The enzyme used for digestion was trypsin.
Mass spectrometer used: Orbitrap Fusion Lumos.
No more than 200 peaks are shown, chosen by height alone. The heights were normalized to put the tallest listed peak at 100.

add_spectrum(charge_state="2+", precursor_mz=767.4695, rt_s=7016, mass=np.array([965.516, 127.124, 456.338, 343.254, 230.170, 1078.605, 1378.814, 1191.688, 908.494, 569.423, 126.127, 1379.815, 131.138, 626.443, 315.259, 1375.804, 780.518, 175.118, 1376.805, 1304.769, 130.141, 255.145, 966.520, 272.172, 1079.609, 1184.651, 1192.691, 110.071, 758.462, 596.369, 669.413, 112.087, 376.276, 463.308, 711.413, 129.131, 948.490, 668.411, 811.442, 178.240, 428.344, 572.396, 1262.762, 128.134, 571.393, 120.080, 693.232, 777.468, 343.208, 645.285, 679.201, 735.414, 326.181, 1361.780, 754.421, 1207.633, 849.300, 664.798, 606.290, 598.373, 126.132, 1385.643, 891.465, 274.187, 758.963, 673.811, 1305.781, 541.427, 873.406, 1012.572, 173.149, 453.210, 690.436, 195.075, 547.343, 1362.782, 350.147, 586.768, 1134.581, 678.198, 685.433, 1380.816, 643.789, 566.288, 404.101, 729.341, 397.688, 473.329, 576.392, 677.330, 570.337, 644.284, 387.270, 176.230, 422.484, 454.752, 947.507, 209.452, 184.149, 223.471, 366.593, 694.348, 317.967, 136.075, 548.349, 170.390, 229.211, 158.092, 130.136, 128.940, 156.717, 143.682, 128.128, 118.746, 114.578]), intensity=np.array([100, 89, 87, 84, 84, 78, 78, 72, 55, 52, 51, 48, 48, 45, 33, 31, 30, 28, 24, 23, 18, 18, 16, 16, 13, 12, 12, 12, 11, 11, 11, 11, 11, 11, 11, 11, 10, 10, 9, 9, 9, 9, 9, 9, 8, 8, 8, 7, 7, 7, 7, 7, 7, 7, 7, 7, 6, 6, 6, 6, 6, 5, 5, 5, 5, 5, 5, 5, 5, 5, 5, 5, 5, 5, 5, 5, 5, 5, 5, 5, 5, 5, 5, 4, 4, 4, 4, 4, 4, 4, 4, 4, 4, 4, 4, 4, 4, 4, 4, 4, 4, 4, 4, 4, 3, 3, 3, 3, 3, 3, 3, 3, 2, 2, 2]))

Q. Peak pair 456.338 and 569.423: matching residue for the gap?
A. Gap: 113.085 | Match: leucine or isoleucine (L/I) | Residue mass: 113.084

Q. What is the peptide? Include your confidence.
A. (tmt)-LLLGPGPSNLAPR - near certain

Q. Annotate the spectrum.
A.
112.087,Imm-R-NH3
126.127,reporter ion
126.132,reporter ion
127.124,reporter ion
128.128,reporter ion
128.134,reporter ion
129.131,reporter ion
130.136,reporter ion
130.141,reporter ion
131.138,reporter ion
158.092,y1-NH3
175.118,y1
230.170,intact tag
255.145,y2-NH3
272.172,y2
315.259,a1
326.181,y3-NH3
343.208,y3
343.254,b1
428.344,a2
453.210,internal PGPSN
454.752,y9++
456.338,b2
541.427,a3
569.423,b3
570.337,y5
626.443,b4
754.421,y7
758.462,p-H2O++
758.963,p-H2O++ 13C
780.518,b6
811.442,y8
891.465,y9-NH3
908.494,y9
947.507,y10-H2O
948.490,y10-NH3
965.516,y10
966.520,y10 13C
1078.605,y11
1079.609,y11 13C
1191.688,y12
1192.691,y12 13C
1262.762,b11

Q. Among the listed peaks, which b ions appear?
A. b1, b2, b3, b4, b6 and b11.

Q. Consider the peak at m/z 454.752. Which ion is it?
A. The peak at m/z 454.752 is y9++: the last 9 residues (PGPSNLAPR), charge 2+.

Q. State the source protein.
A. Alanine--glyoxylate aminotransferase (AGXT, P41689), residues 46 to 58.